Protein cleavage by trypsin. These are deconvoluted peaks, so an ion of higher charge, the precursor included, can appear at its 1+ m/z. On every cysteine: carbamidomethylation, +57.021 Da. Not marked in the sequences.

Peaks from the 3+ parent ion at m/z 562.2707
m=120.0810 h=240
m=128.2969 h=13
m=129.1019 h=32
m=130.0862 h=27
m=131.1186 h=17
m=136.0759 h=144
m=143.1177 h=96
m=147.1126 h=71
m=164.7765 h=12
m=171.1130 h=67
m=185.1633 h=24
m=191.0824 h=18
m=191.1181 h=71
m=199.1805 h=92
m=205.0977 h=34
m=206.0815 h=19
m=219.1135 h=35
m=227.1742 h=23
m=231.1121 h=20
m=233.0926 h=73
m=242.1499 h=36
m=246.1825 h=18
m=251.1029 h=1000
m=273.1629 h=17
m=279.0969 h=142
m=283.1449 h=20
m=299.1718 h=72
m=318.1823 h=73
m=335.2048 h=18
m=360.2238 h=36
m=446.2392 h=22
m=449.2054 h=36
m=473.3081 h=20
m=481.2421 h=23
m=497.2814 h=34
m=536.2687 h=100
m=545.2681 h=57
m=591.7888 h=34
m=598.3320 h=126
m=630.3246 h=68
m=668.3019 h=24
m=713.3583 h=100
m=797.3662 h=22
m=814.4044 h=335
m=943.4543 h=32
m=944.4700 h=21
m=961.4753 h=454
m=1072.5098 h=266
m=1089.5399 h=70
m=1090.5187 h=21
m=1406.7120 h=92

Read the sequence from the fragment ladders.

The precursor's neutral mass is 1683.790 Da, given m/z 562.2707 and charge 3+.

y series, read from the C-terminus, starting from water plus a proton (19.018):
y1 147.1126: +128.0948 = K
y2 246.1825: +99.0699 = V
y3 360.2238: +114.0413 = N
y4 497.2814: +137.0576 = H
y5 598.3320: +101.0506 = T
y6 713.3583: +115.0263 = D
y7 814.4044: +101.0461 = T
y8 961.4753: +147.0709 = F
y9 1089.5399: +128.0646 = Q
y? 1406.7120: +317.1721 = an open gap
End of the y ladder to MH+: 278.09 = tentatively D + Y, or M + M(+15.99), order unknown

Together the steps give [278.09][317.1721]QFTDTHNVK, with each open stretch written as its mass.

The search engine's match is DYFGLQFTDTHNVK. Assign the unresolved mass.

Gap 278.09 -> DY (278.090)
Gap 317.1721 -> FGL (317.174)
The whole peptide comes to 1683.789 Da, against 1683.790 measured.

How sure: 0.99
Explained peaks: imm(F) = 120.0810, y1-H2O = 129.1019, y1-NH3 = 130.0862, imm(Y) = 136.0759, int(GL-CO) = 143.1177, y1 = 147.1126, int(GL) = 171.1130, int(FG) = 205.0977, int(LQ) = 242.1499, y2 = 246.1825, a2 = 251.1029, b2 = 279.0969, int(GLQ) = 299.1718, int(FGL) = 318.1823, y3 = 360.2238, int(FGLQ) = 446.2392, y8++ = 481.2421, y4 = 497.2814, y9-H2O++ = 536.2687, y9++ = 545.2681, y5 = 598.3320, y11++ = 630.3246, y6 = 713.3583, y7-NH3 = 797.3662, y7 = 814.4044, y8-H2O = 943.4543, y8 = 961.4753, y9-NH3 = 1072.5098, y9 = 1089.5399, y12 = 1406.7120